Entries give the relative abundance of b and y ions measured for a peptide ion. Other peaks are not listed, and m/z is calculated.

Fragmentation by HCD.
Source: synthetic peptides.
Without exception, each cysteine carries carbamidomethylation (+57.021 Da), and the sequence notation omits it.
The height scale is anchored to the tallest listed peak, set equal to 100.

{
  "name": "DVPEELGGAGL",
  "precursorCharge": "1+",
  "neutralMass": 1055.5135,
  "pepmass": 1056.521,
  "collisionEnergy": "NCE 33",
  "m_z": [132.102, 189.123, 215.103, 260.160, 312.155, 317.182, 374.203, 487.287, 570.241, 616.330, 683.325, 740.346, 745.373, 797.368, 842.425, 868.405, 925.426],
  "I": [3.4, 21.3, 6.5, 9.9, 7.3, 10.6, 26.0, 45.4, 42.0, 9.9, 19.2, 5.4, 2.2, 12.7, 100.0, 13.1, 3.9],
  "label": ["y1", "y2", "b2", "y3", "b3", "y4", "y5", "y6", "b5", "y7", "b6", "b7", "y8", "b8", "y9", "b9", "b10"]
}

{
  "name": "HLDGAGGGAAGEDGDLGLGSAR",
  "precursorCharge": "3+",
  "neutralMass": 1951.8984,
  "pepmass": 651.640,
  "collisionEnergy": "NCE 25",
  "m_z": [175.119, 246.156, 251.150, 333.154, 333.188, 337.203, 368.672, 390.210, 404.191, 432.702, 494.236, 497.223, 503.294, 545.262, 551.257, 560.315, 573.773, 608.279, 609.291, 640.761, 665.300, 673.399, 697.303, 725.813, 736.337, 788.426, 807.374, 845.448, 864.396, 960.474, 993.438, 1089.517, 1146.539, 1280.514],
  "I": [21.8, 7.2, 4.9, 13.1, 11.4, 4.9, 36.1, 65.4, 22.0, 19.6, 6.5, 7.8, 24.2, 5.8, 10.5, 100.0, 15.1, 6.1, 20.3, 12.1, 39.1, 26.5, 7.1, 7.3, 71.0, 25.1, 49.2, 36.8, 30.7, 44.8, 14.9, 13.4, 24.3, 21.6],
  "label": ["y1", "y2", "b2", "b8++", "y3", "y7++", "b9++", "y4", "b10++", "b11++", "b5", "b12++", "y5", "y11++", "b6", "y6", "y12++", "b7", "y13++", "b15++", "b8", "y7", "b16++", "b17++", "b9", "y8", "b10", "y9", "b11", "y10", "b12", "y11", "y12", "b15"]
}

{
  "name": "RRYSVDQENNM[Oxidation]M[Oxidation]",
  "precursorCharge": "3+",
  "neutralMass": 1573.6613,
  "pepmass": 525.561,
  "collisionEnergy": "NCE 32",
  "m_z": [157.108, 166.053, 282.156, 313.089, 313.210, 331.690, 389.204, 427.132, 453.233, 517.754, 541.174, 574.776, 631.797, 705.315, 777.400],
  "I": [0.4, 35.4, 1.1, 12.8, 0.6, 2.9, 52.5, 2.5, 16.2, 24.8, 0.7, 51.6, 100.0, 22.3, 11.0],
  "label": ["b2++", "y1", "b4++", "y2", "b2", "b5++", "b6++", "y3", "b7++", "b8++", "y4", "b9++", "b10++", "b11++", "b6"]
}

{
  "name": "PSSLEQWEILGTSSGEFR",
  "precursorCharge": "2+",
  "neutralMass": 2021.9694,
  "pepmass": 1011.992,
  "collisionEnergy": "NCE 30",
  "m_z": [175.119, 185.092, 272.124, 322.187, 385.208, 508.251, 514.251, 595.283, 642.309, 682.315, 783.363, 828.389, 840.385, 953.469, 957.431, 1066.553, 1070.515, 1183.599, 1195.595, 1381.675, 1509.733, 1638.776, 1751.860, 1838.892],
  "I": [8.1, 9.0, 21.1, 19.3, 12.3, 6.7, 24.1, 11.0, 23.8, 21.1, 20.3, 12.5, 100.0, 84.0, 20.5, 55.1, 17.6, 5.5, 64.3, 62.6, 28.0, 15.1, 3.7, 1.7],
  "label": ["y1", "b2", "b3", "y2", "b4", "y4", "b5", "y5", "b6", "y6", "y7", "b7", "y8", "y9", "b8", "y10", "b9", "b10", "y11", "y12", "y13", "y14", "y15", "y16"]
}

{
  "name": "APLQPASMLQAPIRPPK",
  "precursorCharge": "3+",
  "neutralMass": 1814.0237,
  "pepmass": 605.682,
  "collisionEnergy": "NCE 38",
  "m_z": [147.113, 169.097, 171.113, 244.166, 249.163, 282.181, 341.218, 354.232, 410.240, 497.319, 507.293, 610.404, 665.362, 703.403, 707.456, 778.493, 796.402, 906.552, 909.486, 1019.636, 1405.798],
  "I": [49.6, 37.3, 13.3, 22.9, 10.8, 12.6, 32.9, 22.0, 18.6, 14.9, 7.0, 13.2, 15.1, 7.5, 100.0, 46.1, 31.9, 29.0, 5.1, 10.4, 4.7],
  "label": ["y1", "b2", "y3++", "y2", "y4++", "b3", "y3", "y6++", "b4", "y4", "b5", "y5", "b7", "y13++", "y6", "y7", "b8", "y8", "b9", "y9", "y13"]
}

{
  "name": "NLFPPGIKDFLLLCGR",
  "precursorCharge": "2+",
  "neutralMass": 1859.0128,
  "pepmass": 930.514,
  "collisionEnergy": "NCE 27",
  "m_z": [175.119, 228.134, 375.203, 618.339, 646.363, 694.890, 739.414, 743.416, 816.950, 873.492, 878.492, 982.536, 993.519, 1121.614, 1291.719, 1388.772, 1485.825, 1632.893],
  "I": [0.8, 11.1, 11.9, 1.1, 1.1, 2.7, 0.8, 100.0, 16.3, 1.0, 4.5, 1.7, 2.4, 2.9, 2.1, 8.4, 25.1, 1.2],
  "label": ["y1", "b2", "b3", "y5", "y11++", "y12++", "b7", "y13++", "y14++", "y15++", "y7", "b9", "y8", "y9", "y11", "y12", "y13", "y14"]
}

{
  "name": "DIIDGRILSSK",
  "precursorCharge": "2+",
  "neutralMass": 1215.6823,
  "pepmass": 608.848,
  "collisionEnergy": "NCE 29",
  "m_z": [147.113, 229.118, 234.145, 321.177, 342.202, 380.737, 434.261, 438.251, 448.764, 457.229, 492.280, 494.793, 547.345, 551.335, 670.352, 703.446, 760.468, 783.436, 875.495, 896.520, 983.552, 988.579, 1070.584],
  "I": [23.8, 76.5, 28.0, 36.8, 10.0, 31.0, 8.5, 8.3, 1.1, 7.5, 0.9, 100.0, 4.9, 55.4, 8.0, 2.1, 53.1, 11.5, 99.0, 37.5, 27.4, 92.7, 23.1],
  "label": ["y1", "b2", "y2", "y3", "b3", "y7++", "y4", "y8++", "b8++", "b4", "b9++", "y9++", "y5", "y10++", "b6", "y6", "y7", "b7", "y8", "b8", "b9", "y9", "b10"]
}

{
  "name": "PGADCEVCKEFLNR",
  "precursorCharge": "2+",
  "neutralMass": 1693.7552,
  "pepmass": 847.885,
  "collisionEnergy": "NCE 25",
  "m_z": [175.119, 341.146, 549.314, 630.219, 677.816, 678.357, 729.287, 735.329, 770.848, 799.359, 806.452, 966.483, 1065.551, 1146.455, 1354.624],
  "I": [28.4, 100.0, 52.6, 27.3, 54.8, 32.3, 31.8, 32.3, 72.2, 68.7, 26.5, 65.3, 61.5, 23.4, 59.9],
  "label": ["y1", "b4", "y4", "b6", "y10++", "y5", "b7", "y11++", "y12++", "y13++", "y6", "y7", "y8", "b10", "y10"]
}

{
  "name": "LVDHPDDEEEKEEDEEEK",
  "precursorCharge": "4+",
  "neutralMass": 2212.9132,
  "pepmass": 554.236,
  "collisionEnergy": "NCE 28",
  "m_z": [147.113, 213.160, 233.126, 276.155, 405.198, 465.246, 518.227, 525.722, 534.241, 582.749, 583.899, 629.585, 647.270, 649.268, 667.927, 700.950, 711.791, 769.305, 778.310, 792.352, 826.818, 840.847, 875.345, 905.369, 907.353, 921.395, 943.874, 1050.438],
  "I": [5.0, 8.2, 0.4, 8.5, 1.7, 4.1, 4.6, 0.7, 5.4, 7.4, 19.9, 16.3, 3.9, 3.3, 82.3, 100.0, 5.3, 4.7, 4.6, 1.3, 3.6, 2.4, 57.6, 2.1, 7.7, 2.4, 1.7, 0.6],
  "label": ["y1", "b2", "b4++", "y2", "y3", "b4", "y8++", "b9++", "y4", "y9++", "y14+++", "y15+++", "y10++", "y5", "y16+++", "y17+++", "y11++", "y12++", "y6", "b7", "y13++", "b14++", "y14++", "b15++", "y7", "b8", "y15++", "b9"]
}

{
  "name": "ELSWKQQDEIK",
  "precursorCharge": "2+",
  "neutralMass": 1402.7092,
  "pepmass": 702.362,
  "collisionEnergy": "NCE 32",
  "m_z": [147.113, 243.134, 260.197, 330.166, 389.239, 444.743, 504.266, 508.246, 516.245, 537.783, 581.299, 632.325, 637.841, 644.340, 760.384, 772.399, 888.479, 900.457, 1015.484, 1074.558, 1144.527, 1161.590, 1257.611, 1274.674],
  "I": [92.8, 46.3, 79.4, 29.5, 25.0, 26.4, 23.1, 3.8, 4.0, 30.4, 82.2, 34.3, 26.4, 4.9, 86.3, 12.2, 100.0, 8.1, 24.9, 36.4, 23.3, 61.6, 5.6, 2.1],
  "label": ["y1", "b2", "y2", "b3", "y3", "y7++", "y4", "b8++", "b4", "y8++", "y9++", "y5", "y10++", "b5", "y6", "b6", "y7", "b7", "b8", "y8", "b9", "y9", "b10", "y10"]
}

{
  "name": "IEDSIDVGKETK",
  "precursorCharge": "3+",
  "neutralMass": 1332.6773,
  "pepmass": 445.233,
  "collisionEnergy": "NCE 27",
  "m_z": [147.113, 243.134, 248.160, 331.198, 358.161, 377.203, 388.711, 445.253, 488.769, 546.283, 562.320, 610.804, 661.388, 776.415, 889.499],
  "I": [14.8, 22.2, 15.8, 7.8, 4.1, 2.2, 6.0, 100.0, 20.7, 63.0, 21.6, 59.2, 18.0, 58.0, 3.4],
  "label": ["y1", "b2", "y2", "y6++", "b3", "y3", "y7++", "y8++", "y9++", "y10++", "y5", "y11++", "y6", "y7", "y8"]
}